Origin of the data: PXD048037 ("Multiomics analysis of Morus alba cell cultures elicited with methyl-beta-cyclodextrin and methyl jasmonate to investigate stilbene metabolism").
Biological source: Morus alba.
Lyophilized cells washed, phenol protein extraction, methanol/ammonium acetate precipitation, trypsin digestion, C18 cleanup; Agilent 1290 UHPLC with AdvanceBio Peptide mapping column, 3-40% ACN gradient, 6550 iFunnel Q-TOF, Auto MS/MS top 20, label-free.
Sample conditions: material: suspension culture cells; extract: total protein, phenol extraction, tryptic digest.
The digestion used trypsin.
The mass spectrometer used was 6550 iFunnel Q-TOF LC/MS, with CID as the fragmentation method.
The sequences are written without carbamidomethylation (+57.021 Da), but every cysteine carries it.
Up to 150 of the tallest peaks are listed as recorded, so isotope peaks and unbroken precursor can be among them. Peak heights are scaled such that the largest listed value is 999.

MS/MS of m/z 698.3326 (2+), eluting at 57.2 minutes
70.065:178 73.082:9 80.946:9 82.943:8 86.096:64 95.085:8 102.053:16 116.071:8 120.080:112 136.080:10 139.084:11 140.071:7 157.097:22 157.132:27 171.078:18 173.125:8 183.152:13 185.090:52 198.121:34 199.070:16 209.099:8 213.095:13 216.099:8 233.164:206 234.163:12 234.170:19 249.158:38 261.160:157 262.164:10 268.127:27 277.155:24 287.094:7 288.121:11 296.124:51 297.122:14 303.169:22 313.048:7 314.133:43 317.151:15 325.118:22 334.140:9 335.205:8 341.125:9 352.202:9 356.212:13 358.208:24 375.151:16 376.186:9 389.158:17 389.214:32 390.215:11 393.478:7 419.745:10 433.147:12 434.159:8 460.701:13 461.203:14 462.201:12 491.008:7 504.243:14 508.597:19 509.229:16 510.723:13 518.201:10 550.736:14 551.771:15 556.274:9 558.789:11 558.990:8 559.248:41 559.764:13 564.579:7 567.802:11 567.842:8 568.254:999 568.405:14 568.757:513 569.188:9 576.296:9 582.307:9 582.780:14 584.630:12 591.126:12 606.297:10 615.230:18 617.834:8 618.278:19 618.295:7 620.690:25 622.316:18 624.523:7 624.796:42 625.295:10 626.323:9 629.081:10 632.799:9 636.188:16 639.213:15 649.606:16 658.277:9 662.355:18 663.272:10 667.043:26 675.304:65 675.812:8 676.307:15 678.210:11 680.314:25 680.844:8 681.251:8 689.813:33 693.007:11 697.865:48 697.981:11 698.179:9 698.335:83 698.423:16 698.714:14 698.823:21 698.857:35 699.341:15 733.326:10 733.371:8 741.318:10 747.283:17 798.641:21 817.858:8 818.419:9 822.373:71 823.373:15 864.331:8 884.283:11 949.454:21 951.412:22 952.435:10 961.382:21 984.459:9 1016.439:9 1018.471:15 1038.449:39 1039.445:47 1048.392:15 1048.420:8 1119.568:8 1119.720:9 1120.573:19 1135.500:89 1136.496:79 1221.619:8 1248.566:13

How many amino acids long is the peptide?
12 residues.

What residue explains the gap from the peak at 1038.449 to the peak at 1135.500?
The distance between the peaks is 97.051, which fits the residue mass of proline (P), 97.053.

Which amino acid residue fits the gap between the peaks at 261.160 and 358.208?
The two peaks differ by 97.048; this matches proline (P), residue mass 97.053.

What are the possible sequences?
FLPSEFGNDVDR (99%)

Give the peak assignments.
568.254 = y10++; 568.757 = y10++ isotope; 233.164 = a2+; 70.065 = immonium P; 261.160 = b2+; 120.080 = immonium F; 1135.500 = y10+; 1136.496 = y10+ isotope; 822.373 = y7+; 675.304 = y6+; 86.096 = immonium L/I; 185.090 = internal PS; 296.124 = internal PSE-H2O; 1039.445 = y9+ isotope; 314.133 = internal PSE; 624.796 = y11++; 559.248 = y10-H2O++; 1038.449 = y9+; 689.813 = prec-NH3++; 389.214 = y3+; 358.208 = b3+; 157.097 = internal PS-CO; 951.412 = y8+; 618.278 = y5+; 823.373 = y7+ isotope; 676.307 = y6+ isotope; 504.243 = y4+; 461.203 = internal PSEF; 510.723 = y9-H2O++; 390.215 = y3+ isotope; 262.164 = b2+ isotope; 625.295 = y11++ isotope; 334.140 = internal EFG; 556.274 = b5-H2O+; 658.277 = y6-NH3+